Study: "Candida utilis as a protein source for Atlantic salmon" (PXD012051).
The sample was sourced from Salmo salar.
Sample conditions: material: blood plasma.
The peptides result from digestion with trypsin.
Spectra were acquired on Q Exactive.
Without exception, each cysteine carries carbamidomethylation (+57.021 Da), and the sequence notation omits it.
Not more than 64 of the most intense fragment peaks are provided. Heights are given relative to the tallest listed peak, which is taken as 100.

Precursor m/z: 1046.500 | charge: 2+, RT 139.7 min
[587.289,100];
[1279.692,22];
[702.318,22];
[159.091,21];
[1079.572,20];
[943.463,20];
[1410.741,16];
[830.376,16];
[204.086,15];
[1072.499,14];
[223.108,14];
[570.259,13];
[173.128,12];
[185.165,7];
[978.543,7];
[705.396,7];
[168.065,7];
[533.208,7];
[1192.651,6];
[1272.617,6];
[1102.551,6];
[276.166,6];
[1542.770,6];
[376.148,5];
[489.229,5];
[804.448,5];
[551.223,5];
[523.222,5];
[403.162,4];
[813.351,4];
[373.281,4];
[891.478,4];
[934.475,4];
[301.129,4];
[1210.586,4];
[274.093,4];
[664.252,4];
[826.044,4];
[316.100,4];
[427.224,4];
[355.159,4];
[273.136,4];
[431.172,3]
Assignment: SYGGWMMSLTSSVNSMLLK - 90%
Modified residues: none
Formula: C91H146N22O28S3
Theoretical neutral mass: 2090.9839 Da
Intensity explained: 30%
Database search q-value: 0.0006
Explained peaks: immonium W 159.09, a2 223.11, int GGW 301.13, y3 373.28, b5-H2O 533.21, b5 551.22, b6-H2O 664.25, y6 705.40, y9 978.54, y10 1079.57, y11 1192.65, y12 1279.69, y13 1410.74